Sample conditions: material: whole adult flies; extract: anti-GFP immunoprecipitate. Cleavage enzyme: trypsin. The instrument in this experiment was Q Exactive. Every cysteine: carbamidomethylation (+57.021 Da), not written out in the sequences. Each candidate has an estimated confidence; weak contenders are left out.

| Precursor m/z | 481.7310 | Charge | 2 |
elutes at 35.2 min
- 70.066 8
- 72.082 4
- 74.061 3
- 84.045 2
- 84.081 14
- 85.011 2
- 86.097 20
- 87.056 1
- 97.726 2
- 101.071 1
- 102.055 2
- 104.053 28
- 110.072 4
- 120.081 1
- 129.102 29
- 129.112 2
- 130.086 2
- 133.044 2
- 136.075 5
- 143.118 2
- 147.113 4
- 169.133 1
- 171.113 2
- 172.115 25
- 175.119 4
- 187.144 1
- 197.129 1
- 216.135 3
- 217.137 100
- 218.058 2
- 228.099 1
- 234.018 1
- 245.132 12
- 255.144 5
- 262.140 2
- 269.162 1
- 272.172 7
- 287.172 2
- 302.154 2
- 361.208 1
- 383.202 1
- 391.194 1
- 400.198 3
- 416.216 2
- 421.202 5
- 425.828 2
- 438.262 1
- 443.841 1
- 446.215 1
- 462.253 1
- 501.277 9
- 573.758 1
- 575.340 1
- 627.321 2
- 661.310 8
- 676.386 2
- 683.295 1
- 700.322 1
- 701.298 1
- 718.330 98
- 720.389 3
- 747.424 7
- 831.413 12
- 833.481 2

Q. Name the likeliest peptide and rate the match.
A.
* MIGCTQPR [firm]

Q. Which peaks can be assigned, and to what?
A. 175.12 -> y1+ +R, 272.17 -> y2+ +P, 501.28 -> y4+ +TQ, 661.31 -> y5+ +C, 718.33 -> y6+ +G, 831.41 -> y7+ +I, 245.13 -> b2+ +MI, 302.15 -> b3+ +G, 255.14 -> y2-NH3+, 383.20 -> y3-NH3+, 700.32 -> y6-H2O+, 701.30 -> y6-NH3+, 217.14 -> a2+, 143.12 -> internal-IG-CO, 171.11 -> internal-IG, 218.06 -> internal-GC, 70.07 -> P immonium, 74.06 -> T immonium, 84.05 -> Q-NH3 immonium, 86.10 -> L/I immonium, 101.07 -> Q immonium, 104.05 -> M immonium, 129.11 -> R immonium, 133.04 -> C(cam) immonium

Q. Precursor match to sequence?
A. Taking 481.7310 as the calculated m/z, the error equals +0.1 ppm.

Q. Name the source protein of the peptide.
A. RNA helicase (Prp16, Q9VY54), residues 581 to 588 (shared; other genes: 1).